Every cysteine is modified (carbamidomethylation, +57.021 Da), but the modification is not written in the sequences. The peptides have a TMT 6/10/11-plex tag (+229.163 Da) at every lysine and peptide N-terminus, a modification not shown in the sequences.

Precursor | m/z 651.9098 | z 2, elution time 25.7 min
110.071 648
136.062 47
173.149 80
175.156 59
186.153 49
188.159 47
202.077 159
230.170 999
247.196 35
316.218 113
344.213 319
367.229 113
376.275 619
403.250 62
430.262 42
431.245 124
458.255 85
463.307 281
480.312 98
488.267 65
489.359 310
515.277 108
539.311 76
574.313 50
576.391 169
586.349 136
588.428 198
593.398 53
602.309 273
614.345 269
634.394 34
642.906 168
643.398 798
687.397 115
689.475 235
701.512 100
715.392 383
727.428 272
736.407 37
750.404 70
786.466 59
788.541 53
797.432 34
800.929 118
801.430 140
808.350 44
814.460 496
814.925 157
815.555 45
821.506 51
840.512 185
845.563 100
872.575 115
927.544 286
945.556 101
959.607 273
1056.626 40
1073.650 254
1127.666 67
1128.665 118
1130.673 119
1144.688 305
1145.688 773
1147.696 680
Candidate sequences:
* NNGVLISK: near certain, 99%
Modified residues: only the fixed ones
Calculated monoisotopic mass: 1301.8073 Da
Error: -1.7 ppm
Matched intensity: 45%
Bond coverage: 7 of 7
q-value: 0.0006
Assignments: tag ion at 230.170, a1 at 316.218, b1 at 344.213, y1 at 376.275, a2 at 430.262, b2 at 458.255, y2 at 463.307, y7^2 at 480.312, b3 at 515.277, y3 at 576.391, a4 at 586.349, b4 at 614.345, precursor-18^2 at 642.906, precursor-17^2 at 643.398, y4 at 689.475, b5 at 727.428, y5 at 788.541, b6 at 840.512, y6 at 845.563, b7 at 927.544, y7 at 959.607

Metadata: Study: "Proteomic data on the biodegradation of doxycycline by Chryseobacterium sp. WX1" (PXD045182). This sample is of Chryseobacterium sp. P567 origin. Experimental condition: strain: WX1; material: cells; time: 24 h; medium: doxycycline degradation medium. Cleavage enzyme: trypsin. How were the spectra acquired? On Orbitrap Exploris 480, using HCD.